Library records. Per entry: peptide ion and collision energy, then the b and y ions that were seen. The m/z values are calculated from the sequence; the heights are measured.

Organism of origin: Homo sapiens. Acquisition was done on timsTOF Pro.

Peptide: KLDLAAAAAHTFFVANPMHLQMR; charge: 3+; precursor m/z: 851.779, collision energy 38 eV
- 357.213,52 b(3)+
- 434.218,30 y(3)+
- 456.731,48 y(7)++
- 470.297,43 b(4)+
- 481.775,44 b(10)++
- 513.752,44 y(8)++
- 532.298,67 b(11)++
- 541.334,44 b(5)+
- 547.302,24 y(4)+
- 549.271,31 y(9)++
- 598.805,44 y(10)++
- 605.833,8 b(12)++
- 612.372,37 b(6)+
- 672.339,48 y(11)++
- 679.367,99 b(13)++
- 683.409,44 b(7)+
- 684.361,38 y(5)+
- 728.901,59 b(14)++
- 745.873,46 y(12)++
- 815.401,58 y(6)+
- 821.441,100 b(16)++
- 825.483,9 b(9)+
- 900.445,77 y(15)++
- 912.454,20 y(7)+
- 935.488,34 b(18)++
- 935.964,30 y(16)++
- 962.542,8 b(10)+
- 971.482,46 y(17)++
- 1007.001,56 y(18)++
- 1026.497,34 y(8)+
- 1042.520,48 y(19)++
- 1063.589,18 b(11)+
- 1097.534,34 y(9)+
- 1099.062,21 y(20)++
- 1156.575,39 y(21)++
- 1190.109,21 b(22)++
- 1196.603,18 y(10)+
- 1343.671,27 y(11)+
- 1490.740,10 y(12)+
- 1591.787,45 y(13)+

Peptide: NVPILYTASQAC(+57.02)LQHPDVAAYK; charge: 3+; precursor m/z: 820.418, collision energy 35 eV
- 310.176,61 y(2)+
- 311.171,33 b(3)+
- 381.213,51 y(3)+
- 424.255,49 b(4)+
- 450.732,64 y(8)++
- 452.250,31 y(4)+
- 514.762,28 y(9)++
- 537.340,60 b(5)+
- 551.319,61 y(5)+
- 571.304,27 y(10)++
- 651.319,91 y(11)++
- 666.346,45 y(6)+
- 686.838,81 y(12)++
- 700.403,55 b(6)+
- 750.867,49 y(13)++
- 763.398,63 y(7)+
- 794.383,60 y(14)++
- 801.451,64 b(7)+
- 829.901,72 y(15)++
- 880.425,64 y(16)++
- 897.454,100 b(16)++
- 900.457,25 y(8)+
- 961.957,95 y(17)++
- 1018.499,79 y(18)++
- 1028.516,12 y(9)+
- 1075.041,48 y(19)++
- 1075.539,47 b(20)++
- 1123.567,89 y(20)++
- 1141.600,57 y(10)+
- 1372.668,88 y(12)+
- 1500.726,40 y(13)+
- 1587.758,32 y(14)+
- 1658.796,28 y(15)+
- 1696.848,15 b(15)+

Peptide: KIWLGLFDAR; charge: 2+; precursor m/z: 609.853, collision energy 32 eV
- 246.156,42 y(2)+
- 621.336,33 y(5)+
- 678.357,100 y(6)+
- 791.441,81 y(7)+
- 973.551,21 b(8)+
- 977.520,55 y(8)+
- 1090.604,34 y(9)+

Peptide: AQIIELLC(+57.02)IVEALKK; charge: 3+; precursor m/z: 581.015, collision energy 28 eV
- 275.208,39 y(2)+
- 313.187,100 b(3)+
- 537.323,53 y(9)++
- 588.372,76 y(5)+
- 593.865,69 y(10)++
- 658.386,100 y(11)++
- 687.440,12 y(6)+
- 714.928,66 y(12)++
- 771.470,70 y(13)++
- 800.524,92 y(7)+
- 960.555,12 y(8)+
- 1073.639,49 y(9)+
- 1186.723,54 y(10)+

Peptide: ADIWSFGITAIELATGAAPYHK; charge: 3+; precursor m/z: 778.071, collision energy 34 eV
- 284.172,51 y(2)+
- 458.238,32 y(9)++
- 486.235,63 b(4)+
- 514.780,79 y(10)++
- 544.288,60 y(4)+
- 573.267,100 b(5)+
- 615.325,86 y(5)+
- 635.843,70 y(12)++
- 671.362,45 y(13)++
- 686.362,46 y(6)+
- 743.383,67 y(7)+
- 777.357,20 b(7)+
- 806.938,65 y(16)++
- 844.431,39 y(8)+
- 880.473,49 y(17)++
- 890.441,37 b(8)+
- 915.468,42 y(9)+
- 923.989,57 y(18)++
- 1017.028,47 y(19)++
- 1028.552,27 y(10)+
- 1073.570,10 y(20)++
- 1157.595,62 y(11)+
- 1270.679,28 y(12)+
- 1341.716,9 y(13)+
- 1442.764,43 y(14)+

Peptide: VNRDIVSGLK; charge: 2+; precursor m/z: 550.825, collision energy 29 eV
- 317.218,26 y(3)+
- 370.220,32 b(3)+
- 404.250,100 y(4)+
- 485.247,28 b(4)+
- 503.319,41 y(5)+
- 598.331,46 b(5)+
- 697.399,29 b(6)+
- 731.430,34 y(7)+
- 784.431,83 b(7)+
- 841.453,94 b(8)+
- 887.531,29 y(8)+
- 954.537,12 b(9)+